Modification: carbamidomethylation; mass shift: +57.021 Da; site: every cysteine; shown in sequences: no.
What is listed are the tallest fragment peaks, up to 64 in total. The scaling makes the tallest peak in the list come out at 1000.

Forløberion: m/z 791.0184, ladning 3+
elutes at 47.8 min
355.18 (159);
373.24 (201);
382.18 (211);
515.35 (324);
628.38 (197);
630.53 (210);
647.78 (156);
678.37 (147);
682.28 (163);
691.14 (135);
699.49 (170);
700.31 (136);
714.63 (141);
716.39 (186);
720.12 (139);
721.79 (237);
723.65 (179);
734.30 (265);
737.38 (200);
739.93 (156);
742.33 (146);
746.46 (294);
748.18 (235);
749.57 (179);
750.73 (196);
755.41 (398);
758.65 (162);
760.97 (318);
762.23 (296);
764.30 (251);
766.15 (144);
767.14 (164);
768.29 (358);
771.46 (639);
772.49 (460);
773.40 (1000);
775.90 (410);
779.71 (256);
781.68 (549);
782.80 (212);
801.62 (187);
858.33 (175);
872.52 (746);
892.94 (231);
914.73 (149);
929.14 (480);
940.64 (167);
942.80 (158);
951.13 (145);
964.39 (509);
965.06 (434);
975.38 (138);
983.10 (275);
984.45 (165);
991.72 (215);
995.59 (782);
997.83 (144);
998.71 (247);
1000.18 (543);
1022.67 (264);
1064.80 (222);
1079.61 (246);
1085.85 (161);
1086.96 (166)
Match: AAAPAPEEEMDECE[+14.0157]QALAAEPK
Est. probability: 0.10
Other candidates: AAAPAPEEEMDE[+14.0157]CEQALAAEPK, 0.10; AAAPAPEEE[+14.0157]MDECEQALAAEPK, 0.10; AAAPAPEEEMD[+14.0157]ECEQALAAEPK, 0.10
Identified fragments (best match): 355.18 is y3-H2O, 373.24 is y3, 382.18 is b5, 515.35 is y5, 628.38 is y6, 630.53 is y11++, 699.49 is y7, 737.38 is b8, 872.52 is b16++, 929.14 is b17++, 964.39 is b18++, 995.59 is y17++, 1000.18 is b19++, 1064.80 is b20++, 1079.61 is y19++

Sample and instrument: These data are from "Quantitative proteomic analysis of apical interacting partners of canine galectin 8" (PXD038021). Organism: Canis lupus familiaris. Experimental condition: treatment: GST-galectin 8 pull-down; extract: apical biotinylation and two-step affinity purification. Digestion enzyme: trypsin. Instrument used: LTQ Orbitrap Elite. Fragmentation used: CID. Fragments were measured at unit resolution, so match them within 0.5 m/z.